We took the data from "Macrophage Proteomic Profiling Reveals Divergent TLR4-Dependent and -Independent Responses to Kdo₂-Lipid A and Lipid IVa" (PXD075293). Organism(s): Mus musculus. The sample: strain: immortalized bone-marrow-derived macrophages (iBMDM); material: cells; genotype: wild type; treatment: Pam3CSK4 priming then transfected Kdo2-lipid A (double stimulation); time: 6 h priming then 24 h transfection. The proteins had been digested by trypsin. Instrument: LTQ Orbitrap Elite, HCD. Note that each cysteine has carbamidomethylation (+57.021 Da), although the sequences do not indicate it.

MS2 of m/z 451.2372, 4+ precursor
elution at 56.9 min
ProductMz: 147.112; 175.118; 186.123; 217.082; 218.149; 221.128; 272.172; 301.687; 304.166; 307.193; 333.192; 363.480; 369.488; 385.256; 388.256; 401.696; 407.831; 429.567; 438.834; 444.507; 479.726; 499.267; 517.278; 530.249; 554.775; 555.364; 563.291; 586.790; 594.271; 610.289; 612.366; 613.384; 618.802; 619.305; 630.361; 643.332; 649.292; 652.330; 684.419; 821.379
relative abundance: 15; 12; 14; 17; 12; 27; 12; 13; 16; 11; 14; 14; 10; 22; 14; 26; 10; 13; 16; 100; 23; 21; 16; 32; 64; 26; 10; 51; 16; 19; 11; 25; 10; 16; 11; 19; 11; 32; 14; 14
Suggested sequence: GKFPSLLTHNENM(ox)VAK
Conf.: 98%
Next best: nothing close
Modified residues: oxidation on M13 | Explained intensity: 29% | Bond coverage: 9 of 15 | Termini: one end was not made by the enzyme | Order not fixed by the main ion series: G1-K2, P4-S5, N10-V14
Interpreted peaks:
147.112,y1
218.149,y2
821.379,y7
479.726,y8(2+)
530.249,y9(2+)
586.790,y10(2+)
643.332,y11(2+)
186.123,b2
333.192,b3
517.278,b5
630.361,b6
499.267,b5-H2O